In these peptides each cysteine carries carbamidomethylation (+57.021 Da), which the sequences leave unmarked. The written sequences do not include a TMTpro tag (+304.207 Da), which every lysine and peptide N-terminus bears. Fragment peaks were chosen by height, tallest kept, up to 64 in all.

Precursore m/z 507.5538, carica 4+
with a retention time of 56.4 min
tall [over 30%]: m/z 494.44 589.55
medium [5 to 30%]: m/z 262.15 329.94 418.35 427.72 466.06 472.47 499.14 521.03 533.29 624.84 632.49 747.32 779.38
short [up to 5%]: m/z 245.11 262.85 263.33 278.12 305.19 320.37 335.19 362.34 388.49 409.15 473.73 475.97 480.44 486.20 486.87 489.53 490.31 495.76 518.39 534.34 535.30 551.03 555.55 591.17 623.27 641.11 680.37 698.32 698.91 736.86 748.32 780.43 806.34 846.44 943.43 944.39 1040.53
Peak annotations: 262.15 -> y(2), 278.12 -> b(2)++, 418.35 -> b(1), 427.72 -> b(6)+++, 466.06 -> b(7)+++, 472.47 -> y(9)++, 494.44 -> b(3)++, 499.14 -> b(8)+++, 521.03 -> y(10)++, 533.29 -> y(5), 534.34 -> y(5) iso1, 555.55 -> b(2), 589.55 -> b(11)+++, 747.32 -> y(7), 748.32 -> y(7) iso1, 943.43 -> y(9), 944.39 -> y(9) iso1
Possible identities:
  LHKPPVDVGVDSR - 0.99
Molecular formula: C78[13C]14H153N21[15N]4O25
Calculated mass: 2026.1821 Da
Share of listed intensity explained: 77%
Cleavages seen: 8 of 12
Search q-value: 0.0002
Protein match: Monocarboxylate transporter 4 (Slc16a3, P57787)
Residues: 434-446
Species: Mus musculus

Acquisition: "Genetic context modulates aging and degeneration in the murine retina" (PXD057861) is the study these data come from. Species sampled: Mus musculus. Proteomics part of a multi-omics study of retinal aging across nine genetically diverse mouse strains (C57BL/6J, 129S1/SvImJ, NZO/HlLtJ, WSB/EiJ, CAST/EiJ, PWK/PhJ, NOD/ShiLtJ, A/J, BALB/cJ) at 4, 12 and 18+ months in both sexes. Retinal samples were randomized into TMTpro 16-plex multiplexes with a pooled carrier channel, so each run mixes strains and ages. Recorded for this sample: material: retina; mixed conditions: nine mouse strains at 4, 12 and 18 months, both sexes, plus pooled carrier channel. The protein sample was treated with trypsin for digestion. Acquisition details: instrument Orbitrap Eclipse, fragmentation CID. Fragment tolerance: 0.5 m/z.